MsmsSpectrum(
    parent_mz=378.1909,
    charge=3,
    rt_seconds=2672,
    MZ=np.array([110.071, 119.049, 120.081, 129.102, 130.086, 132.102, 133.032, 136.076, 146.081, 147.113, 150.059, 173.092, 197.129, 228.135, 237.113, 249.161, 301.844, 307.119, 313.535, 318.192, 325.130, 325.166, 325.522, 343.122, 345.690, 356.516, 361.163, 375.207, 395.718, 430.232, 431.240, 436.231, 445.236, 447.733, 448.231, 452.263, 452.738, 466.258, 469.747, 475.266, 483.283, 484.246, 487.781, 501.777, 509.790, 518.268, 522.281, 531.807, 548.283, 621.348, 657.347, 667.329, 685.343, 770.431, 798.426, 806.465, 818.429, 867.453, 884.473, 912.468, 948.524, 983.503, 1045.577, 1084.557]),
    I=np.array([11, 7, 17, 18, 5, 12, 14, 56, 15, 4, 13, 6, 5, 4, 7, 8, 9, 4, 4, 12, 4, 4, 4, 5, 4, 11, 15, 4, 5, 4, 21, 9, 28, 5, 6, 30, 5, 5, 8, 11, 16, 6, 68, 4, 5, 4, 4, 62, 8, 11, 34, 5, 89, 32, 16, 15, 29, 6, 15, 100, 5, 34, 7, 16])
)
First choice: YIRDHLNAM
Conf.: 99%
Modifications: none; Theoretical neutral mass: 1131.5495 Da; Precursor mass error: +1.2 ppm; Explained intensity: 44%; Species: Homo sapiens; Order not fixed by the main ion series: Y1-D4
Fragment ions: H immonium 110.071, Y immonium 136.076, y1 150.059, a2 249.161, HLNA internal 436.231, b7-H2O 2+ 447.733, IRDH internal 522.281, b4 548.283, a5 657.347, b5-H2O 667.329, b5 685.343, a6 770.431, b6 798.426, a7 884.473, b7 912.468, b8 983.503

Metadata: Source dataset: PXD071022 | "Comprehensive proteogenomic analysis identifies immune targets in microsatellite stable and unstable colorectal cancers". The biological material was derived from Homo sapiens. Sample details: material: primary tumor tissue (colon); clinical group: colorectal adenocarcinoma; extract: HLA class I peptides (W6/32 immunoprecipitation). Enzyme: none (no digestion step). Acquisition instrument: Orbitrap Ascend.